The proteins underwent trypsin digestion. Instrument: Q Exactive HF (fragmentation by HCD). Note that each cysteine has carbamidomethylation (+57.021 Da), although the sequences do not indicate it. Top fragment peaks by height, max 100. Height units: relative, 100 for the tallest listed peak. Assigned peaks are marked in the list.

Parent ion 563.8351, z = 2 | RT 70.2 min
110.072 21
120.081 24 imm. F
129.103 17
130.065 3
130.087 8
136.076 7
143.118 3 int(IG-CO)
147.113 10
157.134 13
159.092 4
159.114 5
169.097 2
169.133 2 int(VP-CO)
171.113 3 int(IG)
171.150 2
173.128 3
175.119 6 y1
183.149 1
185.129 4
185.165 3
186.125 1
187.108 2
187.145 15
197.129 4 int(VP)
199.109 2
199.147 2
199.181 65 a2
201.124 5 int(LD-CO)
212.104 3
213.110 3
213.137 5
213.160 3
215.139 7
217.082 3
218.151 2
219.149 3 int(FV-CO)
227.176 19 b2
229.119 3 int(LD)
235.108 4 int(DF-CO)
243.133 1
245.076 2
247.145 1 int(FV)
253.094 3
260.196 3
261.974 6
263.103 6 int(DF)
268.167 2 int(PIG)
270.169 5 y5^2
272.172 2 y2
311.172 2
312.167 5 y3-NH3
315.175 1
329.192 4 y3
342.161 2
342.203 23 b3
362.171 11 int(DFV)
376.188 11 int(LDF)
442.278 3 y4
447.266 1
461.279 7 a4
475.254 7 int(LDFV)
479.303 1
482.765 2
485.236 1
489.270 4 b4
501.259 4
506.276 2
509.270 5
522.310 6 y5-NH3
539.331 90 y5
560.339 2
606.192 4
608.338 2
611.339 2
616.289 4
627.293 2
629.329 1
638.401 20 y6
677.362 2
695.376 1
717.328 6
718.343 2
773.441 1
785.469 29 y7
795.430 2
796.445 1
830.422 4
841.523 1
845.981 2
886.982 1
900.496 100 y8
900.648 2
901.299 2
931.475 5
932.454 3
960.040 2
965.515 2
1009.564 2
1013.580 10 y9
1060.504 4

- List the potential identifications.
  LLDFVPIGPR (99%)

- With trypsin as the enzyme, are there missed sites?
  Missed cleavages: none.

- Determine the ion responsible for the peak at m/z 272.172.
  The signal at m/z 272.172 is annotated y2: the last 2 residues (PR), charge 1+.